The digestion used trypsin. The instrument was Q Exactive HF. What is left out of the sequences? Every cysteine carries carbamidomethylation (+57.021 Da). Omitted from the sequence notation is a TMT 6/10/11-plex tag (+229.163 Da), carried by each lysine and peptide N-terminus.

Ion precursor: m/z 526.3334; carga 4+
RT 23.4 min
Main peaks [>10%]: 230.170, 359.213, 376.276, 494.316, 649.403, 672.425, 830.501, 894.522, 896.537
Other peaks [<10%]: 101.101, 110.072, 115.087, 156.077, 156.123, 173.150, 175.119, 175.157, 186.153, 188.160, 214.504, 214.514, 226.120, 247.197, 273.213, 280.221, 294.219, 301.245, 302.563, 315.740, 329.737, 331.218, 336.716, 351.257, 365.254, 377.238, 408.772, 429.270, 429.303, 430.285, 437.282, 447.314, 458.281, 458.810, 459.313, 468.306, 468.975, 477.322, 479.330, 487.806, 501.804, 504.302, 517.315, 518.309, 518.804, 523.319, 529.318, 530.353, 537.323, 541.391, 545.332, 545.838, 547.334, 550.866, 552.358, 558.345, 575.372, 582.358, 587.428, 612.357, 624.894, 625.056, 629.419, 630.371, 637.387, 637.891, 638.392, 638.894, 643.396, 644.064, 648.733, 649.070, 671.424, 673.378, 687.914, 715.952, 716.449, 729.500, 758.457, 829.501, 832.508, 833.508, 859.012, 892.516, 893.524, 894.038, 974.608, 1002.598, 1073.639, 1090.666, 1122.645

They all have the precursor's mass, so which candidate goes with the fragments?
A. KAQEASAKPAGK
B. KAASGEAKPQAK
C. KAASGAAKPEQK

Answer B: KAASGEAKPQAK. How many b and y ions match? 8 for A, 19 for B and 9 for C.

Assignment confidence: 0.99
Fragment ions:
376.276	y1
447.314	y2
575.372	y3
672.425	y4
336.716	y4++
550.866	y6++
758.457	y11++
587.428	b1
294.219	b1++
329.737	b2++
729.500	b3
365.254	b3++
408.772	b4++
437.282	b5++
1002.598	b6
501.804	b6++
1073.639	b7
537.323	b7++
715.952	b8++
429.303	y2-H2O
430.285	y2-NH3
558.345	y3-NH3
974.608	a6
230.170	intact tag
716.449	b8++ 13C